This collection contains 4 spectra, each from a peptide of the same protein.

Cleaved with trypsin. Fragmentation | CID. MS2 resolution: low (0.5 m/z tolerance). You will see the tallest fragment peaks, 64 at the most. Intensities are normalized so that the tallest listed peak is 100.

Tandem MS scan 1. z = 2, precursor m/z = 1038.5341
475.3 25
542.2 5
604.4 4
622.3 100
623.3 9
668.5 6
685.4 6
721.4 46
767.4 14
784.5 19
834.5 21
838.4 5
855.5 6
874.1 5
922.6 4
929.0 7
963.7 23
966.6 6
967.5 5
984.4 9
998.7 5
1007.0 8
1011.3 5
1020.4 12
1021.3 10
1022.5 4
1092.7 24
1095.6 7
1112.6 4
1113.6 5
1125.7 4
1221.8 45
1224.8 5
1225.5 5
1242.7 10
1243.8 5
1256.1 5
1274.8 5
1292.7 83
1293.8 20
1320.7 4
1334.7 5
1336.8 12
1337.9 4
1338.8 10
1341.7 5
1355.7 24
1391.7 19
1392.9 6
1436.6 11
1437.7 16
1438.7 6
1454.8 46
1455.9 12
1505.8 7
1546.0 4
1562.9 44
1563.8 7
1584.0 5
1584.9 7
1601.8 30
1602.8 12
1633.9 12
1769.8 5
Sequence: ITDLAGNVAEEELVFSVNR
Probability: 0.99
Peak identities:
475.3 25 y4
542.2 5 none
604.4 4 y5-H2O
622.3 100 y5
623.3 9 y5 13C
668.5 6 none
685.4 6 b7
721.4 46 y6
767.4 14 b8-NH3
784.5 19 b8
834.5 21 y7
838.4 5 b9-NH3
855.5 6 b9
874.1 5 y16^2
922.6 4 none
929.0 7 none
963.7 23 y8
966.6 6 b10-H2O
967.5 5 none
984.4 9 b10
998.7 5 none
1007.0 8 none
1011.3 5 none
1020.4 12 none
1021.3 10 none
1022.5 4 none
1092.7 24 y9
1095.6 7 b11-H2O
1112.6 4 none
1113.6 5 b11
1125.7 4 none
1221.8 45 y10
1224.8 5 none
1225.5 5 b12-NH3
1242.7 10 b12
1243.8 5 b12 13C
1256.1 5 none
1274.8 5 y11-H2O
1292.7 83 y11
1293.8 20 y11 13C
1320.7 4 none
1334.7 5 none
1336.8 12 none
1337.9 4 none
1338.8 10 b13-NH3
1341.7 5 none
1355.7 24 b13
1391.7 19 y12
1392.9 6 y12 13C
1436.6 11 b14-H2O
1437.7 16 b14-NH3
1438.7 6 b14-NH3 13C
1454.8 46 b14
1455.9 12 b14 13C
1505.8 7 y13
1546.0 4 none
1562.9 44 y14
1563.8 7 y14 13C
1584.0 5 none
1584.9 7 b15-NH3
1601.8 30 b15
1602.8 12 b15 13C
1633.9 12 y15
1769.8 5 none

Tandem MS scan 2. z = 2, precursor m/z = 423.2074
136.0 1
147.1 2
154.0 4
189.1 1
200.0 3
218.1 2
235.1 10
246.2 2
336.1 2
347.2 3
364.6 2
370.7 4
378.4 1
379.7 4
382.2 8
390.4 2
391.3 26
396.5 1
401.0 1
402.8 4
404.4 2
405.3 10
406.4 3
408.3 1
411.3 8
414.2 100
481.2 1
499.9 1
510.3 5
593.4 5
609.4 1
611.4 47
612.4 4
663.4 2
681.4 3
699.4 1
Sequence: SM(ox)TYTVK
Probability: 0.99
Peak identities:
136.0 1 none
147.1 2 y1
154.0 4 none
189.1 1 none
200.0 3 none
218.1 2 none
235.1 10 b2
246.2 2 y2
336.1 2 b3
347.2 3 y3
364.6 2 none
370.7 4 y6-H2O^2
378.4 1 none
379.7 4 y6^2
382.2 8 none
390.4 2 none
391.3 26 none
396.5 1 none
401.0 1 none
402.8 4 none
404.4 2 none
405.3 10 none
406.4 3 none
408.3 1 none
411.3 8 none
414.2 100 precursor-H2O^2
481.2 1 none
499.9 1 none
510.3 5 y4
593.4 5 y5-H2O
609.4 1 none
611.4 47 y5
612.4 4 y5 13C
663.4 2 none
681.4 3 b6-H2O
699.4 1 none

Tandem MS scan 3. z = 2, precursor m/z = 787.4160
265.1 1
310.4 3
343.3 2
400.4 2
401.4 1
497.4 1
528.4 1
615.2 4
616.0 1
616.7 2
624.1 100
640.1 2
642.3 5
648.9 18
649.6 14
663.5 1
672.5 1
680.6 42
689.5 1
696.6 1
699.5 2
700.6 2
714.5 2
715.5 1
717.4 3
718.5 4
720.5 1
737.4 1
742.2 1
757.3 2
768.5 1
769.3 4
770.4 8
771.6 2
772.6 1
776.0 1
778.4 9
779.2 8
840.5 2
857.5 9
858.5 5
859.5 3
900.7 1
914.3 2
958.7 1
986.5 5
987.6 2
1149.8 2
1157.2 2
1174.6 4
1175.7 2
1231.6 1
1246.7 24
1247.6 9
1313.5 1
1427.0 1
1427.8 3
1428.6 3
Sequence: ITLPYESQNQGPVK
Probability: 0.99
Peak identities:
265.1 1 none
310.4 3 b3-H2O
343.3 2 none
400.4 2 y4
401.4 1 none
497.4 1 none
528.4 1 none
615.2 4 none
616.0 1 none
616.7 2 none
624.1 100 y11^2
640.1 2 none
642.3 5 y6
648.9 18 none
649.6 14 none
663.5 1 none
672.5 1 none
680.6 42 y12^2
689.5 1 none
696.6 1 none
699.5 2 none
700.6 2 none
714.5 2 none
715.5 1 none
717.4 3 b6
718.5 4 none
720.5 1 none
737.4 1 none
742.2 1 none
757.3 2 none
768.5 1 none
769.3 4 none
770.4 8 y7
771.6 2 y7 13C
772.6 1 none
776.0 1 none
778.4 9 precursor-H2O^2
779.2 8 none
840.5 2 none
857.5 9 y8
858.5 5 y8 13C
859.5 3 none
900.7 1 none
914.3 2 none
958.7 1 none
986.5 5 y9
987.6 2 y9 13C
1149.8 2 none
1157.2 2 none
1174.6 4 b10
1175.7 2 b10 13C
1231.6 1 b11
1246.7 24 y11
1247.6 9 y11 13C
1313.5 1 none
1427.0 1 none
1427.8 3 b13
1428.6 3 none

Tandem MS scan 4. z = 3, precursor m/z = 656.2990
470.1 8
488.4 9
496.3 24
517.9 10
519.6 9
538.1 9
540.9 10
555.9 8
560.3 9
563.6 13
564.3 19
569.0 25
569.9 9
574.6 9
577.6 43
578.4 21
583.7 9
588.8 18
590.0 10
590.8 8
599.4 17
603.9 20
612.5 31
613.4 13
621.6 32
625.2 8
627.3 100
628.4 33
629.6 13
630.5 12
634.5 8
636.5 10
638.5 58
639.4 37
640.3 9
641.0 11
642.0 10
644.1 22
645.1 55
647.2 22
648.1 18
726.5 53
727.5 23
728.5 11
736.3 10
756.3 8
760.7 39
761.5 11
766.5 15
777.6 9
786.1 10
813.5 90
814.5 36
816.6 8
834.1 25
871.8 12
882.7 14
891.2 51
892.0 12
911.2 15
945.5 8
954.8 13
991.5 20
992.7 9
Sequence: ADNFEKDGNYSVMVYSK
Probability: 0.99
Peak identities:
470.1 8 none
488.4 9 none
496.3 24 y4
517.9 10 none
519.6 9 none
538.1 9 none
540.9 10 none
555.9 8 none
560.3 9 none
563.6 13 none
564.3 19 none
569.0 25 none
569.9 9 none
574.6 9 y10^2
577.6 43 b10^2
578.4 21 none
583.7 9 none
588.8 18 none
590.0 10 none
590.8 8 none
599.4 17 none
603.9 20 none
612.5 31 b11-H2O^2
613.4 13 none
621.6 32 b11^2
625.2 8 none
627.3 100 y5
628.4 33 y5 13C
629.6 13 none
630.5 12 none
634.5 8 none
636.5 10 none
638.5 58 none
639.4 37 none
640.3 9 none
641.0 11 none
642.0 10 none
644.1 22 none
645.1 55 none
647.2 22 none
648.1 18 none
726.5 53 y6
727.5 23 y6 13C
728.5 11 none
736.3 10 none
756.3 8 none
760.7 39 y13^2
761.5 11 none
766.5 15 none
777.6 9 none
786.1 10 b14^2
813.5 90 y7
814.5 36 y7 13C
816.6 8 none
834.1 25 y14^2
871.8 12 none
882.7 14 none
891.2 51 y15^2
892.0 12 none
911.2 15 b16^2
945.5 8 none
954.8 13 none
991.5 20 b9
992.7 9 none

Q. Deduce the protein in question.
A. Ig-like domain (Group 3) (SAMN02745229_03264, A0A1M6C3D4, Butyrivibrio fibrisolvens).

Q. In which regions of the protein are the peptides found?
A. ITLPYESQNQGPVK (541-554), ITDLAGNVAEEELVFSVNR (1120-1138), SMTYTVK (1209-1215), ADNFEKDGNYSVMVYSK (1216-1232).

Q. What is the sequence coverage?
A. 4% coverage, from 57 of 1418 residues.